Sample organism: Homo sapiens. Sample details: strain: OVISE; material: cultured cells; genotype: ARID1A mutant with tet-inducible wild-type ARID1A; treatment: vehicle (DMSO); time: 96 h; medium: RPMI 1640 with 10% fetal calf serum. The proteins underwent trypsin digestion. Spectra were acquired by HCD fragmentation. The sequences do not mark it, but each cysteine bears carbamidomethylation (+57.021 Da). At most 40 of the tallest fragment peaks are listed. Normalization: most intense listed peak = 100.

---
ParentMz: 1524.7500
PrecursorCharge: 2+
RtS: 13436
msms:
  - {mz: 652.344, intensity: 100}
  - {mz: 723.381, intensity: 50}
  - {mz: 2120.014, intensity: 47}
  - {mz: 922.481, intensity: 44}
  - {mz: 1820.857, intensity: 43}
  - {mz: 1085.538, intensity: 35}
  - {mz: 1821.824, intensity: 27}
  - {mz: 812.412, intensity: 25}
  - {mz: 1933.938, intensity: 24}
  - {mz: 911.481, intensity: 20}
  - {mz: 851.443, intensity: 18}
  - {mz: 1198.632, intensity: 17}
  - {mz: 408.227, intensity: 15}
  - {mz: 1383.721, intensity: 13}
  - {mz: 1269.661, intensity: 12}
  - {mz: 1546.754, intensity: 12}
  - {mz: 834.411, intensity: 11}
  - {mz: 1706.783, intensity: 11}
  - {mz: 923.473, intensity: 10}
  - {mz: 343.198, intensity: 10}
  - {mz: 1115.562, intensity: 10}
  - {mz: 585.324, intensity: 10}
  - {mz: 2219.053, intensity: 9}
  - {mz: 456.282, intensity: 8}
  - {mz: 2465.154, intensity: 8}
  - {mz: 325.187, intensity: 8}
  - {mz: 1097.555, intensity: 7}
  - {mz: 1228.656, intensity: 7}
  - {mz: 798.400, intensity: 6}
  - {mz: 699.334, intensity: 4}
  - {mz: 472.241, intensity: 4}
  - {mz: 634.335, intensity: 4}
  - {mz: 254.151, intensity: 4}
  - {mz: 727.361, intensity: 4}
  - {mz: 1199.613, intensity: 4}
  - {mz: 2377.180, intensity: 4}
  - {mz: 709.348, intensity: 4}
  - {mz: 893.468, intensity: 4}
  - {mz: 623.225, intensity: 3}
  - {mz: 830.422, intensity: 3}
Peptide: LASALESGTVWINCYNALYAQAPFGGFK - 0.99
Modifications: only the fixed ones
Formula: C141H206N34O40S
Monoisotopic mass: 3047.4851 Da
Precursor error: +0.1 ppm
Share of listed intensity explained: 87%
Bond coverage: 19 of 27
Protein: Retinaldehyde dehydrogenase 3 (ALDH1A3, P47895)
Organism: Homo sapiens
Neutral mass: 3047.485 Da
Order taken from the database: L1-A4, G8-T9, P23-F24, G25-K28
Marked peaks: 254.151 is b3-H2O, 325.187 is b4-H2O, 343.198 is b4, 408.227 is y4, 456.282 is b5, 585.324 is b6, 652.344 is y6, 723.381 is y7, 812.412 is b9-H2O, 830.422 is b9, 834.411 is y8-NH3, 851.443 is y8, 911.481 is b10-H2O, 922.481 is y9, 1085.538 is y10, 1097.555 is b11-H2O, 1115.562 is b11, 1198.632 is y11, 1228.656 is b12, 1269.661 is y12, 1383.721 is y13, 1546.754 is y14, 1706.783 is y15, 1820.857 is y16, 1933.938 is y17, 2120.014 is y18, 2219.053 is y19, 2377.180 is y21